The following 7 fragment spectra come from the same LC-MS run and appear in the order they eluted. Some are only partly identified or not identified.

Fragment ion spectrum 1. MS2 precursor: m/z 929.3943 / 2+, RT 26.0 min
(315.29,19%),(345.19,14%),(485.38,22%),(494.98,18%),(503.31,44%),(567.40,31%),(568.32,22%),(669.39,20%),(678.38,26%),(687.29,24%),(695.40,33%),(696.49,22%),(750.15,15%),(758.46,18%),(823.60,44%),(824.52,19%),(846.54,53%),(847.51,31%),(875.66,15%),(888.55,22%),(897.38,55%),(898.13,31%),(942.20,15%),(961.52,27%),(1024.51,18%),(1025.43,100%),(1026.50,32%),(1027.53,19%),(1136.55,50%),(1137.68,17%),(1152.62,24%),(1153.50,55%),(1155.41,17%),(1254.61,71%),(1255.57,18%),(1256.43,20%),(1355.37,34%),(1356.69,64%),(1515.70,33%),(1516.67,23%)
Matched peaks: 315.29 -> a4 | 485.38 -> b5-H2O | 503.31 -> b5 | 567.40 -> y4 | 669.39 -> y11-H2O^2 | 678.38 -> y5-NH3 or y11^2 | 687.29 -> b7-H2O | 695.40 -> y5 | 758.46 -> y12^2 | 1025.43 -> y8 | 1026.50 -> y8 13C | 1153.50 -> y9 | 1254.61 -> y10 | 1255.57 -> y10 13C | 1355.37 -> y11 | 1515.70 -> y12 | 1516.67 -> y12 13C
Peptide call: GEGVC[Carbamidomethyl]TTQNSQ[Deamidated]QC[Carbamidomethyl]M[Oxidation]LK (0.35) / GEGVC[Carbamidomethyl]TTQN[Deamidated]SQQC[Carbamidomethyl]M[Oxidation]LK (0.30) / GEGVC[Carbamidomethyl]TTQNSQQ[Deamidated]C[Carbamidomethyl]M[Oxidation]LK (0.20) / GEGVC[Carbamidomethyl]TTQ[Deamidated]NSQQC[Carbamidomethyl]M[Oxidation]LK (0.10)

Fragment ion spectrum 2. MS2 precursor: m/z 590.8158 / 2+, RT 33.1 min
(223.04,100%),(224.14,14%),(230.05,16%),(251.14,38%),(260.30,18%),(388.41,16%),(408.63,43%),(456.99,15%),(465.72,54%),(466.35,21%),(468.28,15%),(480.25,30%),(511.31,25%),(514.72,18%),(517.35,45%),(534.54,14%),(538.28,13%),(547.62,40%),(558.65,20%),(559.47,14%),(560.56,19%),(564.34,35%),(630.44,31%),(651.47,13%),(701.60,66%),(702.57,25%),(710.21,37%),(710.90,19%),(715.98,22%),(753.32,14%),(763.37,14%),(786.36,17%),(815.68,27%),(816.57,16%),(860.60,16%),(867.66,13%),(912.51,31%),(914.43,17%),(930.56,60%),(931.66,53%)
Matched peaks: 223.04 -> a2 | 251.14 -> b2 | 260.30 -> y2 | 388.41 -> y3 | 408.63 -> y7^2 | 456.99 -> y8-H2O^2 | 465.72 -> y8^2 | 480.25 -> b4 | 517.35 -> y4 | 547.62 -> y9^2 | 630.44 -> y5 | 701.60 -> y6 | 702.57 -> y6 13C | 930.56 -> y8
Peptide call: SYNN[Deamidated]ALEKLK (0.75) / SYN[Deamidated]NALEKLK (0.20)

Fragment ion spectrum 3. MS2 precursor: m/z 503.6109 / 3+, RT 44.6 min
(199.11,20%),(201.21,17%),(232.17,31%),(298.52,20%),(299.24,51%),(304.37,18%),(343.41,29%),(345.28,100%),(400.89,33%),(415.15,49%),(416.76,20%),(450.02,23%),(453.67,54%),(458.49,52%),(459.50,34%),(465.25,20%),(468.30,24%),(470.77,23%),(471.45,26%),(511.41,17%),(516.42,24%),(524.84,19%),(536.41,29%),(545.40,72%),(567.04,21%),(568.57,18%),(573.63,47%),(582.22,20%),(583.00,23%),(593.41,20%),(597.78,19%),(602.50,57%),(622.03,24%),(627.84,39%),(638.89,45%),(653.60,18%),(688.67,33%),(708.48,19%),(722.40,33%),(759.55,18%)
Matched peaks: 232.17 -> y2 | 345.28 -> y3 | 400.89 -> b8^2 | 453.67 -> y8^2 | 458.49 -> y4 | 545.40 -> y5 | 582.22 -> b11^2 | 602.50 -> b6 or y11-H2O^2 | 638.89 -> b12^2 | 708.48 -> y6
Peptide call: TGKDLSPTYSILGR selected as M+1 (0.99)

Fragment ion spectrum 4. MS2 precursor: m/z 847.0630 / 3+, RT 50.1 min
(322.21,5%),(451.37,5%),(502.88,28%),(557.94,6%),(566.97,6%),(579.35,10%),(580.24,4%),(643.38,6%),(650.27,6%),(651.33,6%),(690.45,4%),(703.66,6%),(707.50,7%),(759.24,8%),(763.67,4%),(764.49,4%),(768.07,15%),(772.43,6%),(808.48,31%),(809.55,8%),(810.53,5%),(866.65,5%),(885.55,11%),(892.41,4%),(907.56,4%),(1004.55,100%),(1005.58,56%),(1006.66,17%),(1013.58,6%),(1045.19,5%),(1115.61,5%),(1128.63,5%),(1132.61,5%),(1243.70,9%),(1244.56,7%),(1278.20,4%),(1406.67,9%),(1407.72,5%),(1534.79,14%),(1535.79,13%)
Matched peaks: 451.37 -> y3 | 502.88 -> y8^2 | 566.97 -> y9^2 | 579.35 -> y4 | 580.24 -> y4 13C | 643.38 -> b5 | 690.45 -> y5-NH3 | 707.50 -> y5 | 763.67 -> y12^2 | 768.07 -> b12^2 | 772.43 -> b6 | 808.48 -> y6 | 809.55 -> y6 13C | 885.55 -> b7 | 907.56 -> y7 | 1004.55 -> y8 | 1005.58 -> y8 13C | 1013.58 -> b8 | 1128.63 -> b9 | 1132.61 -> y9 | 1243.70 -> b10 | 1244.56 -> b10 13C | 1406.67 -> b11 | 1407.72 -> b11 13C | 1534.79 -> b12 | 1535.79 -> b12 13C
Peptide call: KYYSTEIQDDYQPVTQQEFR selected as M+1 (0.90)

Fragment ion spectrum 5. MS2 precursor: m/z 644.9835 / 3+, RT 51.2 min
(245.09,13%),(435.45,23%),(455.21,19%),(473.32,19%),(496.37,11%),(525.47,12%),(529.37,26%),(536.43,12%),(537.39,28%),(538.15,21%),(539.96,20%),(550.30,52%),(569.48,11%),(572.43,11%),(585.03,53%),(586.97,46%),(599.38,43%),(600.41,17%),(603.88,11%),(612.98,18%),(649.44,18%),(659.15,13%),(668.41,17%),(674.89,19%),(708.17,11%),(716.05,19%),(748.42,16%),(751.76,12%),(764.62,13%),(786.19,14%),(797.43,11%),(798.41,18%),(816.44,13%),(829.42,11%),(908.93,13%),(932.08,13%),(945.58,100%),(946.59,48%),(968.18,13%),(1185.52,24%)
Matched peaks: 435.45 -> y3 | 455.21 -> b4-NH3 | 537.39 -> y9-H2O^2 | 550.30 -> y4 | 649.44 -> y5 | 748.42 -> y6 | 797.43 -> b14-H2O^2 | 1185.52 -> b10
Peptide call: LQ[Deamidated]QTQNQVDEVVDIM[Oxidation]R (0.20) / LQQTQN[Deamidated]QVDEVVDIM[Oxidation]R (0.15) / LQQTQNQ[Deamidated]VDEVVDIM[Oxidation]R (0.15) / LQQTQ[Deamidated]NQVDEVVDIM[Oxidation]R (0.10)

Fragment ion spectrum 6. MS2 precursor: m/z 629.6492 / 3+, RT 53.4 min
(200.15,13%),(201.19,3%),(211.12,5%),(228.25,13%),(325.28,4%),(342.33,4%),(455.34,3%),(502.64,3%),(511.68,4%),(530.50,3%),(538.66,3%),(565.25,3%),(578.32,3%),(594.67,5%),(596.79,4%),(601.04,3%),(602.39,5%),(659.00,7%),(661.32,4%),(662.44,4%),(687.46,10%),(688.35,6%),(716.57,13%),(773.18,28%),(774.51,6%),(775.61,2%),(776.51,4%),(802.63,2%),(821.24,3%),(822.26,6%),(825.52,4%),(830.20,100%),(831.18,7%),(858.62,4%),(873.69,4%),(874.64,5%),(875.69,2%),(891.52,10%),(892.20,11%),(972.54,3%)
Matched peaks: 530.50 -> y8^2 | 687.46 -> y5 | 688.35 -> y5 13C | 774.51 -> y6 | 775.61 -> y6 13C | 830.20 -> y13^2
Peptide call: EPTIQEEERSQDLRR selected as M+1 (0.50)

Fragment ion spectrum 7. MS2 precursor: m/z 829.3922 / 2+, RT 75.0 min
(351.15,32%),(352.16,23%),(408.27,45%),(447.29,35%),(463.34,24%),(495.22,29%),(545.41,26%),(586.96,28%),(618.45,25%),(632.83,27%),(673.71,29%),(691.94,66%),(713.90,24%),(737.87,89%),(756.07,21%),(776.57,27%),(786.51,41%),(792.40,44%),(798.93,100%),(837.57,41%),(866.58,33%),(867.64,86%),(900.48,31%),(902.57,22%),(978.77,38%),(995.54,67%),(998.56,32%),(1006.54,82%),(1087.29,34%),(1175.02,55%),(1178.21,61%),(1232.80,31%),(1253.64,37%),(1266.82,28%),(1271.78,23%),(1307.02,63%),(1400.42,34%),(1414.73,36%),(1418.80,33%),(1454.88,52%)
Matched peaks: 351.15 -> y3 | 408.27 -> y4 | 792.40 -> b6 | 866.58 -> y8 | 995.54 -> y9 | 1271.78 -> y11 | 1400.42 -> y12 | 1454.88 -> b12
Peptide call: AWQ[Deamidated]YLEDETLGFGK (0.98)

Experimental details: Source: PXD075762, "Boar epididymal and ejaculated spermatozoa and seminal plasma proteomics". The specimen is from Sus scrofa domesticus. The sample: strain: Pietrain; material: epididymal spermatozoa; health: mature fertile; fraction: gel band 17; extract: SDS extraction, SDS-PAGE in-gel tryptic digest. The peptides result from digestion with trypsin. Spectra were recorded on LTQ Orbitrap Velos using CID fragmentation. Low-resolution MS/MS; allow 0.5 m/z on fragment masses.